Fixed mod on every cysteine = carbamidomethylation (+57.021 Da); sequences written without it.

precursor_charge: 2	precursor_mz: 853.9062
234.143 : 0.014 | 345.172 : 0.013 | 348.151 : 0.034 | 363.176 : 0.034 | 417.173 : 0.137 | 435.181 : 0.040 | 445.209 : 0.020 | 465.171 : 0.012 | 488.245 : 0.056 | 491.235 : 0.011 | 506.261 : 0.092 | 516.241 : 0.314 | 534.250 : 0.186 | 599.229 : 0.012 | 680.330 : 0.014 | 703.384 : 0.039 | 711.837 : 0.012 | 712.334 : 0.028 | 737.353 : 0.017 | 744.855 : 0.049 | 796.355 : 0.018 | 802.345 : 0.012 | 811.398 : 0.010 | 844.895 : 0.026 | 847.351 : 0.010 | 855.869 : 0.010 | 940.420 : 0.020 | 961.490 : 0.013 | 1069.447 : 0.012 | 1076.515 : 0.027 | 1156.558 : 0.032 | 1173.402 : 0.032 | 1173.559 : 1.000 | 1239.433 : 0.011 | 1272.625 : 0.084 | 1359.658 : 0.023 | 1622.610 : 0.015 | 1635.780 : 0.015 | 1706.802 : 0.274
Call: AFESVPDEEQIVESK [very strong, 99%]
PTMs: none
Precursor error: -4.0 ppm
Explained intensity: 86%
Backbone bonds with an ion: 8 of 14
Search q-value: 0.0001
Protein: Histone-binding protein RBBP4-like N-terminal domain-containing protein (PDIGIT_LOCUS2693, A0A9W4U797)
Organism: Periconia digitata
Peptide ends: one end was not made by the enzyme
Stretches of unproven order: E8-E13, S14-K15
Interpreted peaks: 234.143 -> y2; 345.172 -> y3-H2O; 348.151 -> b3; 417.173 -> b4-H2O; 435.181 -> b4; 506.261 -> a5; 516.241 -> b5-H2O; 534.250 -> b5; 599.229 -> internal-PDEEQ; 680.330 -> y12++; 744.855 -> y13++; 844.895 -> precursor-H2O++; 961.490 -> y8; 1076.515 -> y9; 1156.558 -> y10-NH3; 1173.559 -> y10; 1272.625 -> y11; 1359.658 -> y12; 1635.780 -> y14; 1706.802 -> precursor

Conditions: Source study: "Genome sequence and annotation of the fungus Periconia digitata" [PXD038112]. Material from Periconia digitata was analysed. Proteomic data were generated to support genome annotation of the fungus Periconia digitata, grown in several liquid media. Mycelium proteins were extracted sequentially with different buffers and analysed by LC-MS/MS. The digest was prepared with trypsin. Instrument used: timsTOF Pro.